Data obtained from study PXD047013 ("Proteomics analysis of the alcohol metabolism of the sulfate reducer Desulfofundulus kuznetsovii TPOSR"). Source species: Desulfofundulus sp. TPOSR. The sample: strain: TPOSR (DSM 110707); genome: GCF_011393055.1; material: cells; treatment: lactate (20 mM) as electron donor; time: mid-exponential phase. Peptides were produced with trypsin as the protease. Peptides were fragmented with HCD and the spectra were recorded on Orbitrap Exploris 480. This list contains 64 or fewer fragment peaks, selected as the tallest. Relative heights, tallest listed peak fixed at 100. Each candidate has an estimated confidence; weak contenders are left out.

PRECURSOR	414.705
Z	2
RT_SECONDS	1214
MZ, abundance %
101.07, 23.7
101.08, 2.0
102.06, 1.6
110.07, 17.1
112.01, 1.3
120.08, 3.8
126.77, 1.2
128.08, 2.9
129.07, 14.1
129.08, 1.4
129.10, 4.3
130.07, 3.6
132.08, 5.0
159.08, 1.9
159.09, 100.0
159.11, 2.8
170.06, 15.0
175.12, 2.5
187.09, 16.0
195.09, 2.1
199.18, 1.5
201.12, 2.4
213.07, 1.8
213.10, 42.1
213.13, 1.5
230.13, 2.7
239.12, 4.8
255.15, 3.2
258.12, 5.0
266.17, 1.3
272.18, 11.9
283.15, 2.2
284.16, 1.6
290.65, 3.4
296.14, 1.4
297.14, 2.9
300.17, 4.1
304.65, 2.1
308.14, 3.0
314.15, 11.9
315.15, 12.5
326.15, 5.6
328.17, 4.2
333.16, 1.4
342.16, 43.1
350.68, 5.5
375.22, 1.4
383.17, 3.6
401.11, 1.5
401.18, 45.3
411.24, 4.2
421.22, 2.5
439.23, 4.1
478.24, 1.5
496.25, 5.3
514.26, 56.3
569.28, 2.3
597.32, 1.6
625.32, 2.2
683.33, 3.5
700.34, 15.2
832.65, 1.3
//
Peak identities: 213.10 -> y(2) +HG; 314.15 -> y(3) +T; 401.18 -> y(4) +S; 514.26 -> y(5) +L; 700.34 -> y(6) +W; 350.68 -> y(6)^2+; 129.07 -> b(2) +GA; 315.15 -> b(3) +W; 195.09 -> y(2)-H2O; 296.14 -> y(3)-H2O; 383.17 -> y(4)-H2O; 496.25 -> y(5)-H2O; 297.14 -> b(3)-H2O; 101.07 -> a(2); 201.12 -> int(LS); 230.13 -> int(AW-CO); 239.12 -> int(TH); 258.12 -> int(AW); 272.18 -> int(WL-CO); 300.17 -> int(WL); 308.14 -> int(STH-H2O); 326.15 -> int(STH); 439.23 -> int(LSTH); 110.07 -> imm. H; 159.09 -> imm. W
Match: GAWLSTHG
Estimated probability: 99%
PTMs: none
Monoisotopic mass: 827.3926 Da
Share of listed intensity explained: 72%
Cleavages seen: 5 of 7
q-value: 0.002
From protein: sulfate adenylyltransferase (SAMN02745219_03055, A0A1M6L4S9)
Order taken from the database: G1-A2, H7-G8